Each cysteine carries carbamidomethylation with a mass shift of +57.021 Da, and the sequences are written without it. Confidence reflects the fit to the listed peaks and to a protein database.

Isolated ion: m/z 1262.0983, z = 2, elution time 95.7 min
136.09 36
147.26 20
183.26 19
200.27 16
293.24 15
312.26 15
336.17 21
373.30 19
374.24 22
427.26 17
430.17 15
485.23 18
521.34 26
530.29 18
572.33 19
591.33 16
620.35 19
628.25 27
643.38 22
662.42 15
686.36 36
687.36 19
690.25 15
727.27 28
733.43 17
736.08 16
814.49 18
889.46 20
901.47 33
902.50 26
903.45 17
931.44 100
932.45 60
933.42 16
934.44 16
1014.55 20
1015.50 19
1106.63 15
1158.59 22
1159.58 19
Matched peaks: 686.36: y(6); 136.09: immonium Y; 901.47: y(8); 1014.55: y(9); 687.36: y(6) isotope; 373.30: y(3); 572.33: y(5); 814.49: y(7); 690.25: b(6); 430.17: b(4)
Best hit: AQDDMEQVYDQWLSQNAQLIK
Probability correct: 50%
Competing matches: AQDDMEQVYDQWISQNAQLIK (prob. 50%)
Leucine and isoleucine cannot be told apart here.

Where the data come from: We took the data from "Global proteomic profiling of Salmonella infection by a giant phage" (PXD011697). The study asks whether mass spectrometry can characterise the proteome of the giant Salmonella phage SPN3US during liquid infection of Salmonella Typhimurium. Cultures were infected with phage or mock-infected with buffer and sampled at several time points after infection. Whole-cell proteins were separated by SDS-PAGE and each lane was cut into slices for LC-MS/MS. Sample conditions: organism: Salmonella enterica serovar Typhimurium; material: cells; medium: M9CA medium with glucose. Peptides were produced with trypsin as the protease. What were the spectra measured on? Orbitrap Fusion Lumos. Expect fragment mass errors of up to 0.5 m/z.